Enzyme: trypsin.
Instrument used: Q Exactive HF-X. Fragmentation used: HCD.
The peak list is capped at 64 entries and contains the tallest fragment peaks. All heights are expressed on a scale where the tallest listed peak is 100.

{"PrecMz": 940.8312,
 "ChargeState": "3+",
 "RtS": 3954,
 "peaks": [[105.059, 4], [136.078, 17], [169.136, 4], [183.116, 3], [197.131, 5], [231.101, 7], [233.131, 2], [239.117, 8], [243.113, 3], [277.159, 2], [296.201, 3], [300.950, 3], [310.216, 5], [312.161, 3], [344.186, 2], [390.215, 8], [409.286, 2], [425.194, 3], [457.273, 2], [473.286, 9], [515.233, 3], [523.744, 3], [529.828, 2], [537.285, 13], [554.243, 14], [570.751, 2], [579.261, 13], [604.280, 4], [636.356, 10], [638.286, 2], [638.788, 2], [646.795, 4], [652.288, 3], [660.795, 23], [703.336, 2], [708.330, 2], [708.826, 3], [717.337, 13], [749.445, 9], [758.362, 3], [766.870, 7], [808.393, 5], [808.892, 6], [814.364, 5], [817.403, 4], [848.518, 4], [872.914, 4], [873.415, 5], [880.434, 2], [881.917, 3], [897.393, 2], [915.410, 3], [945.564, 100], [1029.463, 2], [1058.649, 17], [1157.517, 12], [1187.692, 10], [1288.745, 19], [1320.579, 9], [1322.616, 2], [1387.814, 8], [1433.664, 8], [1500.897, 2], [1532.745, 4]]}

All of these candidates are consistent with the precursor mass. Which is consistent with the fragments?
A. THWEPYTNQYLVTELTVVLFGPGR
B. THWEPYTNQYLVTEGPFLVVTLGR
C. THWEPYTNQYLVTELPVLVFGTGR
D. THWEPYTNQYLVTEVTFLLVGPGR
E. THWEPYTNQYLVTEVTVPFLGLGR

The peptide is THWEPYTNQYLVTELPVLVFGTGR (C).

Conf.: 99%
Ions assigned:
- 390.215: y4+
- 537.285: y5+
- 636.356: y6+
- 749.445: y7+
- 848.518: y8+
- 945.564: y9+
- 473.286: y9++
- 1058.649: y10+
- 529.828: y10++
- 1187.692: y11+
- 1288.745: y12+
- 1387.814: y13+
- 1500.897: y14+
- 239.117: b2+
- 425.194: b3+
- 554.243: b4+
- 814.364: b6+
- 915.410: b7+
- 1029.463: b8+
- 515.233: b8++
- 1157.517: b9+
- 579.261: b9++
- 1320.579: b10+
- 660.795: b10++
- 1433.664: b11+
- 717.337: b11++
- 1532.745: b12+
- 766.870: b12++
- 817.403: b13++
- 881.917: b14++
- 897.393: b7-H2O+
- 570.751: b9-NH3++
- 652.288: b10-NH3++
- 708.330: b11-H2O++
- 708.826: b11-NH3++
- 758.362: b12-NH3++
- 808.393: b13-H2O++
- 872.914: b14-H2O++
- 169.136: internal PV-CO
- 197.131: internal PV
- 231.101: internal TE
- 243.113: internal NQ
- 277.159: internal YL
- 310.216: internal LPV
- 344.186: internal TEL
- 409.286: internal PVLV
- 604.280: internal PYTNQ
- 136.078: imm(Y)
- 808.892: b13-H2O++ isotope
- 873.415: b14-H2O++ isotope